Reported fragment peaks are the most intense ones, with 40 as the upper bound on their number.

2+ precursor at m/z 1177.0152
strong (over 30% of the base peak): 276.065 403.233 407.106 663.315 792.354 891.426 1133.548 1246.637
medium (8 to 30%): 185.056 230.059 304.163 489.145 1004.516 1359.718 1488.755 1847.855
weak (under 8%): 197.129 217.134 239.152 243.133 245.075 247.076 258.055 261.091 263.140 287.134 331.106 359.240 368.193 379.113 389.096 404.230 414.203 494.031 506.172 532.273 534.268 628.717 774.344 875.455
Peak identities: y2 at 304.16, y3 at 403.23, y4 at 532.27, y5 at 663.32, y6 at 792.35, y7 at 891.43, y8 at 1004.52, y9 at 1133.55, y10 at 1246.64, y11 at 1359.72, y12 at 1488.76, y15 at 1847.86, b2 at 276.07, b3 at 407.11, b4 at 506.17, y2-NH3 at 287.13, y6-H2O at 774.34, b2-H2O at 258.06, b3-H2O at 389.10, a3 at 379.11, int. EL at 243.13, int. DE at 245.08, int. DM at 247.08, int. EM at 261.09, int. DDEE at 489.15
Top hit: C(+57.02)DMVDDEELLELVEMEVRE
Certainty: secure
Formula: C96H157N23O39S3
Mass error: -0.5 ppm
Matched intensity: 85%
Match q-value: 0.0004
Order not fixed by the main ion series: C1-D2, D5-E7, R18-E19

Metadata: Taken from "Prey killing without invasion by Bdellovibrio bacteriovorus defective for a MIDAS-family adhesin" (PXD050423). Conditions of this sample: organism: Escherichia coli prey with Bdellovibrio bacteriovorus predator; strain: B. bacteriovorus HD100 Δbd0875 on E. coli S17-1; material: empty bdelloplasts enriched by Percoll gradient; genotype: predator deletion of bd0875 (MIDAS adhesin). The peptides come from proteins digested with trypsin. Mass spectrometer Q Exactive, fragmentation HCD.